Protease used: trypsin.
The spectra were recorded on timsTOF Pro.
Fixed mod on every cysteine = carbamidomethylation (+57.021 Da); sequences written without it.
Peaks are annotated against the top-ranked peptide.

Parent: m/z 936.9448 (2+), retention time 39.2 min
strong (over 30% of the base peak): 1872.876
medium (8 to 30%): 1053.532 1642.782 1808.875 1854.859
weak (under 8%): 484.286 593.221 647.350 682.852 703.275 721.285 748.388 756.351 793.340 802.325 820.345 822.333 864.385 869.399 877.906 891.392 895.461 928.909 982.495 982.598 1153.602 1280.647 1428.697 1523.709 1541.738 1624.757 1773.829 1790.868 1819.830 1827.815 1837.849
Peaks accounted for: y4 (484.286); y5 (647.350); y6 (748.388); y7 (895.461); y8 (982.495); y9 (1053.532); y11 (1280.647); y13 (1541.738); y14 (1642.782); b5 (593.221); b6 (721.285); b7 (820.345); b8 (891.392); y13-H2O (1523.709); y14-H2O (1624.757); y15-NH3^2 (877.906); b6-H2O (703.275); b7-CH4SO (756.351); b7-H2O (802.325); prec (1872.876)
Match: TETNM[Oxidation]QVASFTYSHIK
Confidence in the match: 99%
Modified residues: oxidation on M5
Elemental formula: C81H125N21O28S
Monoisotopic mass: 1871.8724 Da
Intensity explained: 75%
Bond coverage: 10 of 15
Observed mass: 1871.875 Da
Residues the ladder does not order: T1-E2, N4-M5, S13-K16